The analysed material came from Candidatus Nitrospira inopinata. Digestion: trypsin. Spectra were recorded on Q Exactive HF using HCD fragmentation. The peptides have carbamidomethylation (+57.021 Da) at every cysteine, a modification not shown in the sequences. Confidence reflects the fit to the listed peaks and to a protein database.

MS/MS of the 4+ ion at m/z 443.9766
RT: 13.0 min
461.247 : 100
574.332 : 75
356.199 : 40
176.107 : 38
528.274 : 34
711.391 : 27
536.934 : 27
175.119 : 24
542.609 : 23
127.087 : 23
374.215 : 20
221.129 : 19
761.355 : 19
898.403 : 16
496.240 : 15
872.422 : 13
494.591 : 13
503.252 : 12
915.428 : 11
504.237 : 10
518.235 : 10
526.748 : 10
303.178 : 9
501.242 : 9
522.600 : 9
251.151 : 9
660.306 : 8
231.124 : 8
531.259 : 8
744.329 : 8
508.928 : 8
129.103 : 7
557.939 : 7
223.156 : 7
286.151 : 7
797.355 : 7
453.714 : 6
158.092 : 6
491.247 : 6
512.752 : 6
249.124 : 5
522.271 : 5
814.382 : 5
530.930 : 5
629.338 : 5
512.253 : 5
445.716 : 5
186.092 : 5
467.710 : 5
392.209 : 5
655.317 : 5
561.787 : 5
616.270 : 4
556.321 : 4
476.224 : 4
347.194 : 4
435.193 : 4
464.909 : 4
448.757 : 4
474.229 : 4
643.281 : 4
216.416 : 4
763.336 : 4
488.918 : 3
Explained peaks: none made
Candidate peptides: no reliable match